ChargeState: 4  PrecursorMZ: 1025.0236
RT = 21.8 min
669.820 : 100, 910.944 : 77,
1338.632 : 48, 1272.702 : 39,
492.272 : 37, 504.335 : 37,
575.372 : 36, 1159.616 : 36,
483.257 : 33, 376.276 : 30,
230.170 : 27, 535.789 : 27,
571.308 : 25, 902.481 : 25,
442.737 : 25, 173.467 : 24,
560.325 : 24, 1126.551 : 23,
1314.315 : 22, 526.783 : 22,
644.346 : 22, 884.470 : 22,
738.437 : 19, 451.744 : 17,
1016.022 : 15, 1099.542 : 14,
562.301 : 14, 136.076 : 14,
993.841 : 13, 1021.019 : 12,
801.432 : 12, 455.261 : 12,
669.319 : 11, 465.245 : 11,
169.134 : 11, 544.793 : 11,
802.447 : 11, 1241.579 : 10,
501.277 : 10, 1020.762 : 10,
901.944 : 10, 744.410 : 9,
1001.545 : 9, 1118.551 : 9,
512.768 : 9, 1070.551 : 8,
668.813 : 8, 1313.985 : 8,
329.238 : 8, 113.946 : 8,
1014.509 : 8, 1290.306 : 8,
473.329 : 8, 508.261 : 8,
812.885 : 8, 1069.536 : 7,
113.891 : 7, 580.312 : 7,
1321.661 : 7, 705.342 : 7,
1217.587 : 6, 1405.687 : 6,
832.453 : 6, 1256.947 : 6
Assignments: 376.276 y1, 473.329 y2, 644.346 y10^2, 1217.587 y20^2, 993.841 y23^3, 1256.947 y31^3, 329.238 b1, 802.447 b6, 1118.551 b9, 832.453 b12^2, 1405.687 b22^2, 1020.762 p-NH3^4, 230.170 cleaved tag, 1021.019 p-NH3^4 13C
ID: (+229.16)-VTAVSDSNDK(+229.16)TSPTESFVENQDGSRPSSENPK(+229.16)
Estimated probability: 0.60
Lower-ranked matches: none of these, 0.40
Measured neutral mass: 4096.065 Da

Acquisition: The sample analysed here came from Thermochaetoides thermophila. Conditions of this sample: strain: CGMCC 3.17990; material: mycelium; medium: CCM medium; time: 3 days growth; temperature: 30, 50 and 55 °C mixed in one TMT set; fraction: 3. The sample was digested using trypsin. Run on Q Exactive Plus, fragmented with HCD.